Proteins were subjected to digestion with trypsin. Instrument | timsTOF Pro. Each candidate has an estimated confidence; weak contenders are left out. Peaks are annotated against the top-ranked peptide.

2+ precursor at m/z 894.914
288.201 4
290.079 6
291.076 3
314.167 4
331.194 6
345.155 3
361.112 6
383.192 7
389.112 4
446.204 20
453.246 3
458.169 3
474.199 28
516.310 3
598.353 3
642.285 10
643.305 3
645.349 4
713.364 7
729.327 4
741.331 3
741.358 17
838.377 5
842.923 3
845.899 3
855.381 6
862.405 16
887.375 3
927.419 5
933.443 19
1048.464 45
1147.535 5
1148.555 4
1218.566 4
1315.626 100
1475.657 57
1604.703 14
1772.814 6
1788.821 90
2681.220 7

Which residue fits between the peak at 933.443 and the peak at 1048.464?
Subtraction gives 115.021, which matches the residue mass of aspartate (D) (115.027).

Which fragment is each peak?
288.201 (y2 +LR) | 516.310 (y4 +EV) | 645.349 (y5 +E) | 862.405 (y7 +GC(+57.02)) | 933.443 (y8 +A) | 1048.464 (y9 +D) | 1147.535 (y10 +V) | 1218.566 (y11 +A) | 1315.626 (y12 +P) | 1475.657 (y13 +C(+57.02)) | 1604.703 (y14 +E) | 838.377 (y15++ +A) | 314.167 (b3 +LAE) | 474.199 (b4 +C(+57.02)) | 642.285 (b6 +PA) | 741.358 (b7 +V) | 927.419 (b9 +DA) | 729.327 (y13-H2O++) | 446.204 (a4) | 713.364 (a7) | 1788.821 (p) | 290.079 (int EC(+57.02)) | 383.192 (int PAVD) | 458.169 (int AEC(+57.02)P)

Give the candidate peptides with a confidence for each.
* LAEC(+57.02)PAVDAGC(+57.02)EEVLR - 0.99

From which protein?
Insulin-like growth factor-binding protein 1 (LOC113121089, A0A6P6RQ15, Carassius auratus), residues 44 to 59.